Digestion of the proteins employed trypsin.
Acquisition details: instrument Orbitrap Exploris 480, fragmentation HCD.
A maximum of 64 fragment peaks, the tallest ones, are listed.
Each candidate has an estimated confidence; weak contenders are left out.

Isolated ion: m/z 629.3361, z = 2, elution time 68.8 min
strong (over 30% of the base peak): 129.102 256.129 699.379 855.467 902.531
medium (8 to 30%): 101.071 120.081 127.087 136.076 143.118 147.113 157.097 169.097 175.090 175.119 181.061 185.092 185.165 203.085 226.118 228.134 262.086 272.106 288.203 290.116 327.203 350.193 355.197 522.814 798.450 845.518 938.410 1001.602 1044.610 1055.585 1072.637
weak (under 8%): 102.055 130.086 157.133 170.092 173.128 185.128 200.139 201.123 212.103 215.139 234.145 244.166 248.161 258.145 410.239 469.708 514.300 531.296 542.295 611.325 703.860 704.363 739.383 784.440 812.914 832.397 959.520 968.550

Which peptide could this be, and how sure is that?
AMSLGVPQADLR, probability 0.99

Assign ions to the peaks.
101.07 is immonium Q, 175.09 is a2, 175.12 is y1, 203.09 is b2, 258.15 is internal SLG, 272.11 is b3-H2O, 288.20 is y2, 290.12 is b3, 350.19 is y6 2+, 699.38 is y6, 798.45 is y7, 855.47 is y8, 968.55 is y9, 1055.59 is y10

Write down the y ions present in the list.
y1, y2, y6, y7, y8, y9 and y10.

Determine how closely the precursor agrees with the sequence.
The calculated value is m/z 629.3346, and the resulting error is +2.3 ppm.

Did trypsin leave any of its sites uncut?
Missed sites: 0.